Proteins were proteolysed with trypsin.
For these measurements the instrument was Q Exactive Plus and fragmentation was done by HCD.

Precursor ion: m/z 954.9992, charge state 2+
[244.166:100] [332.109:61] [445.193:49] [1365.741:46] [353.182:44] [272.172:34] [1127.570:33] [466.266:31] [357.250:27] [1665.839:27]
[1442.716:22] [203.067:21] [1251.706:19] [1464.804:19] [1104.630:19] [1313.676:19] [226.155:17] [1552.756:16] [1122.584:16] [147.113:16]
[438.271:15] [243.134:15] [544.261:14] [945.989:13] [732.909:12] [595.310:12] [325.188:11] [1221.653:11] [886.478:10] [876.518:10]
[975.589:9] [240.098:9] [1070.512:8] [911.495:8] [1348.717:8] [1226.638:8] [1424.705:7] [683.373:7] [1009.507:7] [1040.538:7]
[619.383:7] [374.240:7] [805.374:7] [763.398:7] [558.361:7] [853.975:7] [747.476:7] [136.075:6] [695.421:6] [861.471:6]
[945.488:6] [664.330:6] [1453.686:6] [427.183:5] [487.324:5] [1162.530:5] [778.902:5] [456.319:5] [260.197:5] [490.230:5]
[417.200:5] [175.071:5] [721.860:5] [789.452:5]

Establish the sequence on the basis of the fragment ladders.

The neutral mass is 1907.984 Da for the 2+ precursor at m/z 954.9992.

y series, read from the C-terminus, beginning at water plus a proton (19.018):
y1 147.113: +128.095 = K
y2 244.166: +97.053 = P
y3 357.250: +113.084 = L/I
y4 456.319: +99.069 = V
y5 619.383: +163.064 = Y
y6 747.476: +128.093 = K
y7 876.518: +129.042 = E
y8 975.589: +99.071 = V
y9 1104.630: +129.041 = E
y10 1251.706: +147.076 = F
y11 1365.741: +114.035 = N
y12 1464.804: +99.063 = V
From the last y ion up to MH+: 444.19 = unidentified residues

b ions, from the N-terminus, starting at a proton (1.007):
b2 203.067: +202.060 = a mass that would fit A + M, or D + S
b3 332.109: +129.042 = E
b4 445.193: +113.084 = L/I
b5 544.261: +99.068 = V
b7 805.374: +261.113 = a mass that would fit F + N
b 1162.530: +357.156 = unidentified residues
b 1453.686: +291.156 = a mass that would fit K + Y
b 1552.756: +99.070 = V
b 1665.839: +113.083 = L/I
Step from the last b ion to MH+ less water: 225.14 = a mass that would fit K + P

Partial sequence: <202.060>ELVNFEVEKYVLPK. I and L are not distinguished.

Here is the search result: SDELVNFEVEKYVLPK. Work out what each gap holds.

202.060 = SD (calculated 202.059)
Its calculated mass is 1907.988 Da, and the precursor gives 1907.984.

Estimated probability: 0.99
Fragment matches:
immonium Y 136.075
y1 147.113
a2 175.071
b2 203.067
y2-H2O 226.155
internal EL 243.134
y2 244.166
b3 332.109
y3 357.250
a4 417.200
b4-H2O 427.183
b4 445.193
y4 456.319
internal VNFE 490.230
b5 544.261
y5 619.383
y11++ 683.373
y12++ 732.909
y6 747.476
y13++ 789.452
b7 805.374
y14++ 853.975
y7 876.518
y15++ 911.495
precursor-H2O++ 945.989
y8 975.589
y9 1104.630
b10 1162.530
y10 1251.706
y11-NH3 1348.717
y11 1365.741
b12 1453.686
y12 1464.804
b13 1552.756
b14 1665.839